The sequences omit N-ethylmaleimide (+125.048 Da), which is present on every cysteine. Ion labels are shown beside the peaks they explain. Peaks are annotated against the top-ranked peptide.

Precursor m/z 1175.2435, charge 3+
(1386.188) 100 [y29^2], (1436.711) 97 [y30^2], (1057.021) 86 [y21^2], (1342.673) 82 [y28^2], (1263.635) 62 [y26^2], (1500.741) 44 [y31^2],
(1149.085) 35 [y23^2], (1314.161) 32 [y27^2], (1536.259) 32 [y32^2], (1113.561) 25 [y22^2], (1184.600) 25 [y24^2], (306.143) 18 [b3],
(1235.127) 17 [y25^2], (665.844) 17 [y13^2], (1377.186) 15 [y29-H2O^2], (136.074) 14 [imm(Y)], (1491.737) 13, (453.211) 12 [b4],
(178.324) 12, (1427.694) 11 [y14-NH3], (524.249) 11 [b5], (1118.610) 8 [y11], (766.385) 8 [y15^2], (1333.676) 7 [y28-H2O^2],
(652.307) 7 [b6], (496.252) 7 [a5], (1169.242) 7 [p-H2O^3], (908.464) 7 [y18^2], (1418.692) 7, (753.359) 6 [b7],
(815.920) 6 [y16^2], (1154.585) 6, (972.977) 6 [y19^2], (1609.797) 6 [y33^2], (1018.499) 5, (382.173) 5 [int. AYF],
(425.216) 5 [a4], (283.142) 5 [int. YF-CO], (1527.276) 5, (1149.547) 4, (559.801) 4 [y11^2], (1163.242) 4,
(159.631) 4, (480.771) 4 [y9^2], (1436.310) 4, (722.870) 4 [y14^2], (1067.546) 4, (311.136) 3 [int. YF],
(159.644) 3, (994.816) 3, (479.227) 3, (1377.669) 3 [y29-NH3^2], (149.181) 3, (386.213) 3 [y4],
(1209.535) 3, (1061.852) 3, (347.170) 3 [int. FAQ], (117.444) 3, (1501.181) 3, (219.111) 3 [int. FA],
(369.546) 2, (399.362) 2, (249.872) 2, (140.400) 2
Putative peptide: AAYFAQTSGTGTAALPAENAVSNPDSAFAVTRPGGR, high, 99%
Modifications: none
Monoisotopic mass: 3522.7128 Da
Cleavages seen: 22 of 35
Protein: Serine/arginine repetitive matrix protein 2 (FGENESH: predicted gene_7.178, A0A0K3CH58)
Order taken from the database: A1-Y3, P16-A17, N19-A20, P24-D25, S26-A27, F28-R32, P33-R36

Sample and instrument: Species in the dataset: Yarrowia lipolytica and Rhodotorula toruloides. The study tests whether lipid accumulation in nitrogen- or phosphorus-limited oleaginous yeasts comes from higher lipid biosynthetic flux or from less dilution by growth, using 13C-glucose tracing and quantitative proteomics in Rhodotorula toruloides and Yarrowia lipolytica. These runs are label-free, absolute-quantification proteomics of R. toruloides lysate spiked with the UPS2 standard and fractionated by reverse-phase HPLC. Sample conditions: strain: IFO0880; material: cells; method: label-free data-dependent acquisition, Orbitrap Fusion Lumos. The protease here was trypsin. Fragmentation was carried out by HCD.